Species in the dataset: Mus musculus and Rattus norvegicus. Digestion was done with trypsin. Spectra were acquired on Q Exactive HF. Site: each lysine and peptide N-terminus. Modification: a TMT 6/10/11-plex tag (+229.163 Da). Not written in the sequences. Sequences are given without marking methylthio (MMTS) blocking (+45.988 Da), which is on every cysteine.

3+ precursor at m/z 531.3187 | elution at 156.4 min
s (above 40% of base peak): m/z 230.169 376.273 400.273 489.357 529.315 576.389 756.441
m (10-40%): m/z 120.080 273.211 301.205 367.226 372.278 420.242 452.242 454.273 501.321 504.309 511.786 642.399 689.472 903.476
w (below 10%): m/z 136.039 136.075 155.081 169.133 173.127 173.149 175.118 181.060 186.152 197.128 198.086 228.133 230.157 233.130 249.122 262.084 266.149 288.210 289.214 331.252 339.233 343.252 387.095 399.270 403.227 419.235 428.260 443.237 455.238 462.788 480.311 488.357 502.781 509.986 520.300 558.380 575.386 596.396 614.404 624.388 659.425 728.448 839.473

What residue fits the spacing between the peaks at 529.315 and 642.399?
The observed gap, 113.084, agrees with the residue mass of leucine or isoleucine (L/I), 113.084.

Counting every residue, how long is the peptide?
Length: 10 residues.

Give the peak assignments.
228.13 internal-LN, 230.17 cleaved tag, 262.08 internal-NM(ox), 273.21 a1+, 301.21 b1+, 372.28 a2+, 376.27 y1+, 400.27 b2+, 489.36 y2+, 501.32 a3+, 509.99 precursor-CH4SO+++, 529.32 b3+, 558.38 y3-H2O+, 576.39 y3+, 614.40 a4+, 624.39 b4-H2O+, 642.40 b4+, 689.47 y4+, 728.45 a5+, 756.44 b5+, 839.47 b6-CH4SO+, 903.48 b6+

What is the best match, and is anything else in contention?
1. AVELNM(ox)ISLK [99%]

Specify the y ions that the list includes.
y1, y2, y3 and y4.

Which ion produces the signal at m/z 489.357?
It is y2+ at m/z 489.357: the last 2 residues (LK), charge 1+.